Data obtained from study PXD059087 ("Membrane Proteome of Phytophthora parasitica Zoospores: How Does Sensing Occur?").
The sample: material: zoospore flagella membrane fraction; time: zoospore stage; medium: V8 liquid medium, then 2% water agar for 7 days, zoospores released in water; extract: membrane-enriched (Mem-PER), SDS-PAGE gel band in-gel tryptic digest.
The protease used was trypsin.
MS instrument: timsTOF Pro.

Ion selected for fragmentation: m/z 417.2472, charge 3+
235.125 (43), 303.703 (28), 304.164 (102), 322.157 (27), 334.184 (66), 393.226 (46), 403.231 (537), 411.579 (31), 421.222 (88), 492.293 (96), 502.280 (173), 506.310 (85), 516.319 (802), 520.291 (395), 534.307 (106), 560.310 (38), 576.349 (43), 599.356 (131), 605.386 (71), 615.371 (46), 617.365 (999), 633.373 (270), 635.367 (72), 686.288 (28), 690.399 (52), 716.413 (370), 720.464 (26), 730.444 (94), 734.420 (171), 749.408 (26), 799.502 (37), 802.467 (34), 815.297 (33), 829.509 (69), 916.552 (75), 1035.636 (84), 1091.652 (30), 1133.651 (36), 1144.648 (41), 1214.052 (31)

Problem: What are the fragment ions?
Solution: 304.164 (y2) | 403.231 (y3) | 516.319 (y4) | 617.365 (y5) | 730.444 (y6) | 829.509 (y7) | 916.552 (y8) | 334.184 (b3) | 421.222 (b4) | 520.291 (b5) | 633.373 (b6) | 734.420 (b7) | 599.356 (y5-H2O) | 1133.651 (y10-NH3) | 502.280 (b5-H2O) | 615.371 (b6-H2O) | 716.413 (b7-H2O) | 393.226 (a4) | 492.293 (a5) | 411.579 (parent-NH3+++) | 534.307 (internal-PHSVI)

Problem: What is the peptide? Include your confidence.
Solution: VPHSVITLVER (secure)

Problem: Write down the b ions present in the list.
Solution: b3, b4, b5, b6 and b7.

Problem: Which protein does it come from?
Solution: FYVE-type domain-containing protein (L916_10662, W2IWE7), residues 592 to 602 (not unique: other genes encoding it, 4).

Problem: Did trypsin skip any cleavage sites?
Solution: No missed sites.